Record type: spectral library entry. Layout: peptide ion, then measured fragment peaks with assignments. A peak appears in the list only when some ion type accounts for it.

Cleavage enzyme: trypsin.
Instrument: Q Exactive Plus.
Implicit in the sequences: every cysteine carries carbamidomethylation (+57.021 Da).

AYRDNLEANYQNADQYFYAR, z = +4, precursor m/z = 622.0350
{175.119, 398} <y1>; {207.113, 63} <a2>; {229.130, 96} <y2-NH3>; {235.107, 528} <b2>; {246.156, 196} <y2>; {297.117, 62} <EAN-H2O internal>;
{315.130, 50} <EAN internal>; {392.192, 53} <y3-NH3>; {406.171, 68} <NYQ internal>; {409.219, 657} <y3>; {556.287, 1000} <y4>; {620.281, 307} <b5>;
{705.367, 207} <a6>; {719.348, 773} <y5>; {733.364, 420} <b6>; {830.382, 265} <y6-NH3>; {834.413, 63} <a7>; {847.405, 353} <y6>;
{862.401, 507} <b7>; {933.438, 242} <b8>; {962.433, 363} <y7>; {1030.466, 51} <b9-NH3>; {1033.478, 192} <y8>; {1047.480, 361} <b9>;
{1147.510, 146} <y9>; {1182.554, 48} <a10>; {1210.554, 54} <b10>; {1258.552, 114} <y10-NH3>
Confidence in the match: 0.99